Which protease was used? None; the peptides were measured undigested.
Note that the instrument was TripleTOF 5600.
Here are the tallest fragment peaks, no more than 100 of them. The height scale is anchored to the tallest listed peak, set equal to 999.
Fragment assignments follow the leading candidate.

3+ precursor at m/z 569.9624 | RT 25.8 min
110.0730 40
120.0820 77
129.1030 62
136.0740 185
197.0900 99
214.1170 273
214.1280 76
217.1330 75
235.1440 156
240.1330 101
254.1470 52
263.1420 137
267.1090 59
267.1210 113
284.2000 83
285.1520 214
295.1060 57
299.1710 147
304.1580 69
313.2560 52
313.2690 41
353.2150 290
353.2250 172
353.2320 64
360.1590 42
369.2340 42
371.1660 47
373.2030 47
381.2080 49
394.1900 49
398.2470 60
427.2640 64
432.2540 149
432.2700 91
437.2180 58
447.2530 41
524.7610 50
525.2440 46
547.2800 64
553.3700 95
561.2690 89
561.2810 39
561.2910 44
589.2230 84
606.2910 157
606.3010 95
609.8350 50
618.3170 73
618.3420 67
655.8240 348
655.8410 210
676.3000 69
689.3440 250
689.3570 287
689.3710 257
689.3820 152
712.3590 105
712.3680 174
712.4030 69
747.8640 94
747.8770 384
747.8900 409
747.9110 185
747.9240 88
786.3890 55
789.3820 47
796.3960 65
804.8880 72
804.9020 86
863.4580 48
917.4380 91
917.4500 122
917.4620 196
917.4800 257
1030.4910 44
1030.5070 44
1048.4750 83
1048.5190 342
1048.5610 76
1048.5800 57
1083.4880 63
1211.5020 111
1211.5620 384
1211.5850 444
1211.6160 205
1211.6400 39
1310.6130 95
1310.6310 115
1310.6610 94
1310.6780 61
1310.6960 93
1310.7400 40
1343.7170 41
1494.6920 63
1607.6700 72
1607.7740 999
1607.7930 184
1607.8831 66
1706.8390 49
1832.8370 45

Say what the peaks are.
747.8900  y13^2
1211.5620  y10
655.8240  y11^2
1048.5190  y9
689.3570  y6
214.1170  b2
285.1520  b3
917.4620  y8
136.0740  imm Y
712.3680  y12^2
606.2910  y10^2
432.2540  y3
299.1710  internal NAI
1310.6310  y11
197.0900  b2-17
804.9020  y14^2
284.2000  internal AIV
618.3170  y5
796.3960  y14-17^2
547.2800  y4
129.1030  y1-18
398.2470  b4
786.3890  y7-18
524.7610  y9^2
394.1900  y7-17^2
381.2080  b4-17
1030.4910  y9-18
360.1590  internal MID
447.2530  internal AIVY

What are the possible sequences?
VNAIVYMIDAADREK
Posterior probability: 0.99

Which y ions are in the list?
y3, y4, y5, y6, y8, y9, y10, y11, y12, y13 and y14.

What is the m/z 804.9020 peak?
mz=804.9020; ion=y14^2; description=the last 14 residues (NAIVYMIDAADREK), charge 2+